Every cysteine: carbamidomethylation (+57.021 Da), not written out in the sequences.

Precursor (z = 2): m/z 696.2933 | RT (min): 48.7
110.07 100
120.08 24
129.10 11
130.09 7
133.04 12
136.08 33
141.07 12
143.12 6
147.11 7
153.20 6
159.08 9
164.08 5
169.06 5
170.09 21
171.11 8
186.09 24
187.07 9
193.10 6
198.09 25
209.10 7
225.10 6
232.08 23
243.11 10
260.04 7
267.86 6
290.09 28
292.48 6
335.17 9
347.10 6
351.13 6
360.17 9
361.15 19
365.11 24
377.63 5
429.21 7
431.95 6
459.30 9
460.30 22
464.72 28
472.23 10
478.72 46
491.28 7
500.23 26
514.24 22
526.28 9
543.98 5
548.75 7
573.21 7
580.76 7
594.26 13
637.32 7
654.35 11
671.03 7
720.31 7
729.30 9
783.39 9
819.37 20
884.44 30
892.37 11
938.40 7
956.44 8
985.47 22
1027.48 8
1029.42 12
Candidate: ASGFHYGVHACEG 0.99
Chemical formula: C60H82N18O19S; Calculated mass: 1390.5724 Da; Precursor mass error: -0.3 ppm; Stretches of unproven order: A1-S2, G3-F4, E12-G13
Identified fragments: H immonium at 110.07; b9^2 at 478.72; Y immonium at 136.08; b5 at 500.23; b3-18 at 198.09; y3 at 365.11; F immonium at 120.08; int. AC at 232.08; b10^2 at 514.24; b8 at 819.37; b11^2 at 594.26; C(cam) immonium at 133.04; y9 at 1029.42; b2-18 at 141.07; y8 at 892.37; b2 at 159.08; y2-18 at 187.07; y7 at 729.30; b9 at 956.44; b10 at 1027.48; b7 at 720.31; y5 at 573.21; int. HA at 209.10; y3-18 at 347.10

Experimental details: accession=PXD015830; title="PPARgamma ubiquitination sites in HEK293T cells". Sample species: Homo sapiens. Sample conditions: strain: HEK293T. Proteins were cut into peptides with trypsin. Spectra were acquired on Q Exactive.